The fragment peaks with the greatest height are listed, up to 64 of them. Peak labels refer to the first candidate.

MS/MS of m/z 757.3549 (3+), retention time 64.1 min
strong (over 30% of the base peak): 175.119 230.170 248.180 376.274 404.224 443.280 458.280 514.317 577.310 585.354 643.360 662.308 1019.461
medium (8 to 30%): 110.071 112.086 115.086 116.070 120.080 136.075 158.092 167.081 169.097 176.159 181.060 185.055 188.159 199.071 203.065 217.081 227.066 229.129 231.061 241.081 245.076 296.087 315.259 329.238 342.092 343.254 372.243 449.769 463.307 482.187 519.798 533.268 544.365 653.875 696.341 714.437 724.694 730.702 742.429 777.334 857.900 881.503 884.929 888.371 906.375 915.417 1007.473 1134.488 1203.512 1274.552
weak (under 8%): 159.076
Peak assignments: 230.170 [cleaved tag]; 175.119 [y1]; 662.308 [y6]; 643.360 [b5]; 1019.461 [y9]; 458.280 [b2]; 577.310 [b10-H3PO4++]; 404.224 [y4]; 724.694 [parent-H3PO4+++]; 158.092 [y1-NH3]; 245.076 [internal ED]; 777.334 [y7]; 449.769 [b7++]; 742.429 [b6]; 857.900 [y17-H3PO4++]; 217.081 [internal ES]; 199.071 [internal ES-H2O]; 227.066 [internal ED-H2O]; 343.254 [b1]; 315.259 [a1]; 519.798 [b9-H3PO4++]; 533.268 [y5]; 1134.488 [y10]; 229.129 [y2-NH3]; 1274.552 [y12-H3PO4]; 112.086 [imm. R-NH3]; 906.375 [y8]; 1203.512 [y11-H3PO4]; 714.437 [a6]; 881.503 [b7-NH3]; 915.417 [y18-H3PO4++]; 884.929 [b15-H3PO4++]; 888.371 [y8-H2O]; 159.076 [internal SA]
Putative peptide: [+229.1629]-LDGAGVRAS[+79.9663]DLEDEESAAR [99%]
Modified residues: a TMT 6/10/11-plex tag on the N-terminus and phosphorylation on S9 | Molecular formula: C86[13C]4H150N26[15N]O39P | Calculated mass: 2269.0426 Da | Explained intensity: 60% | Cleavages seen: 13 of 18 | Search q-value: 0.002 | Protein: Zinc finger CCCH domain-containing protein 18 (ZC3H18, Q86VM9) | Taxon: Homo sapiens | Termini: one end was not made by the enzyme | Order not shown by the fragments: G3-G5, A8-S9, S16-A18

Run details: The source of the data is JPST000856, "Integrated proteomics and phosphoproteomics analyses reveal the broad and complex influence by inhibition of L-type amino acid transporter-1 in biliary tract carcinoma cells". Sample from Homo sapiens. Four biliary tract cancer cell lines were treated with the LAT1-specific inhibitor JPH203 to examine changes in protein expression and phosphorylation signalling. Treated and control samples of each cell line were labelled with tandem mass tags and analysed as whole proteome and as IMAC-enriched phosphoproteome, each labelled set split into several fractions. The digest was prepared with trypsin. For these measurements the instrument was Q Exactive.